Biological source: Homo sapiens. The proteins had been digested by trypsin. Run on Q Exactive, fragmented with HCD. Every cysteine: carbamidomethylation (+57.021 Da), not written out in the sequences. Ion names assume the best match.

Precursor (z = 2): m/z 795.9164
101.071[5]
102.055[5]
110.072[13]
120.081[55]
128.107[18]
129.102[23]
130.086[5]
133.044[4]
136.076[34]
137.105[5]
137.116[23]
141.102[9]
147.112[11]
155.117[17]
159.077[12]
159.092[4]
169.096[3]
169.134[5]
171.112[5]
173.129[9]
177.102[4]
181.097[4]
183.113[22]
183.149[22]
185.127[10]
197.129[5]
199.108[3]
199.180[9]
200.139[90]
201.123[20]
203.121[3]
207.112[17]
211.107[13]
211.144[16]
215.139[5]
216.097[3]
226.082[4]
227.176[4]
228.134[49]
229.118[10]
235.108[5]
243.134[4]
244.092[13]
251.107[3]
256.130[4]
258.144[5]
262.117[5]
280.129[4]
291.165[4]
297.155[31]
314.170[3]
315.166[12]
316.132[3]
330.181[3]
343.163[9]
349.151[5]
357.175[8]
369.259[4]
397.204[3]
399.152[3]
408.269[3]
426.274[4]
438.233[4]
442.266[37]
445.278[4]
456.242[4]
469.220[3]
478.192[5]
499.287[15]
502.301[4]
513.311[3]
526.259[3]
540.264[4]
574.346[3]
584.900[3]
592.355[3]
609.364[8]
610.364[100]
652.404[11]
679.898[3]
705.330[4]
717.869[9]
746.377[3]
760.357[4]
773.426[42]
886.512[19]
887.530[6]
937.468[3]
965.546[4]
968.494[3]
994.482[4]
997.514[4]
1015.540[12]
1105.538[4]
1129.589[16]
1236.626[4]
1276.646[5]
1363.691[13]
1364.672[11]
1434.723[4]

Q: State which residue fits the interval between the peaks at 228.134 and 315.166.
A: The observed gap, 87.032, agrees with the residue mass of serine (S), 87.032.

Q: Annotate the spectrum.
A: imm(E) at 102.055; imm(F) at 120.081; imm(Y) at 136.076; y_1-H2O at 137.116; int GT at 159.077; int LS-CO at 173.129; int LS-H2O at 183.113; int TL-H2O at 197.129; a_2 at 200.139; int LS at 201.123; int SF-CO at 207.112; b_2-NH3 at 211.107; int TL at 215.139; int NE-CO at 216.097; int NE-H2O at 226.082; b_2 at 228.134; int SF at 235.108; int EL at 243.134; int NE at 244.092; int FN at 262.117; b_3-H2O at 297.155; b_3 at 315.166; int PSGT at 343.163; int SFN at 349.151; int NEL at 357.175; y_3 at 369.259; y_4-H2O at 408.269; y_4 at 426.274; int PSGTL at 456.242; int SFNE at 478.192; y_5 at 513.311; y_6-H2O at 592.355; y_6 at 610.364; b_6 at 705.330; y_7 at 773.426; y_8 at 886.512; y_9 at 1015.540; y_10 at 1129.589; y_11 at 1276.646; y_12 at 1363.691

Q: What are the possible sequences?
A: {"NLSFNELYPSGTLK(+8)": 0.99}

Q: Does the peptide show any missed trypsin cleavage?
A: Zero.

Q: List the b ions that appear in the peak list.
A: b2, b3 and b6.

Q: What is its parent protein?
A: Protein ELYS (AHCTF1, Q8WYP5), residues 1539 to 1552.

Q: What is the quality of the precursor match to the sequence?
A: Theoretical m/z 795.9163; mass error +0.1 ppm.